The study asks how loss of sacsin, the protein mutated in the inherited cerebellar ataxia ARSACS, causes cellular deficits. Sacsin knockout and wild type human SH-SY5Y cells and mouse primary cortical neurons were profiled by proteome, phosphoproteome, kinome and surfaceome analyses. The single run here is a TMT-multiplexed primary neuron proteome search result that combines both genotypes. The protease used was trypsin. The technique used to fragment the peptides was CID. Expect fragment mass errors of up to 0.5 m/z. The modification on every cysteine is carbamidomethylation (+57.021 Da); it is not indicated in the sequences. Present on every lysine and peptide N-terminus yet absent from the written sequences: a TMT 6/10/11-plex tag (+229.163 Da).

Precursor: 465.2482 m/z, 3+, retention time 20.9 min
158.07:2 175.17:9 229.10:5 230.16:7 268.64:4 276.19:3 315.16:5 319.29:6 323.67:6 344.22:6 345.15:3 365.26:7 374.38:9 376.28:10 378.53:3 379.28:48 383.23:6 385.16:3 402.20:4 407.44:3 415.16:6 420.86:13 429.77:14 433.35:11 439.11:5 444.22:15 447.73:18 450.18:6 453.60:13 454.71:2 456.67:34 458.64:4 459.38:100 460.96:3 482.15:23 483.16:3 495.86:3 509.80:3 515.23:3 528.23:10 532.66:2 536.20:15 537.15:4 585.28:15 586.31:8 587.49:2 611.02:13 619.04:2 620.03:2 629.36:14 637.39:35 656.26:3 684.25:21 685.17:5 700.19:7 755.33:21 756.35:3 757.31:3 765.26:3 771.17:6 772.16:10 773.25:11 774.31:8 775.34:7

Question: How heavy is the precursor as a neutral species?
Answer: M = (m/z − 1.00728) × 3 = 1392.723 Da.

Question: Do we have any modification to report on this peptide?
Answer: None to report.

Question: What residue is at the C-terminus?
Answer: Lysine, i.e. K.

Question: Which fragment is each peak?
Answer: 376.28 (y_1) | 536.20 (y_2) | 637.39 (y_3) | 383.23 (y_4^2) | 456.67 (y_5^2) | 482.15 (b_2) | 629.36 (b_3) | 757.31 (b_4) | 379.28 (b_4^2) | 429.77 (b_5^2) | 509.80 (b_6^2) | 374.38 (y_4-18^2) | 447.73 (y_5-18^2) | 420.86 (b_5-18^2) | 459.38 (precursor-18^3) | 483.16 (b_2 M+1) | 537.15 (y_2 M+1)

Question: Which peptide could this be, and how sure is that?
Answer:
  DHFQTCK - 99%

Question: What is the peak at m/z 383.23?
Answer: Assignment for m/z 383.23: y_4^2, i.e. the last 4 residues (QTCK), charge 2+.

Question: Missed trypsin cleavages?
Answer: Missed cleavages: none.

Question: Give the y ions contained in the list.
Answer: y1, y2, y3, y4 and y5.

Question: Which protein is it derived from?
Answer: Repulsive guidance molecule A (Rgma, Q6PCX7), residues 177 to 183; the same sequence is also encoded elsewhere (other genes: 1).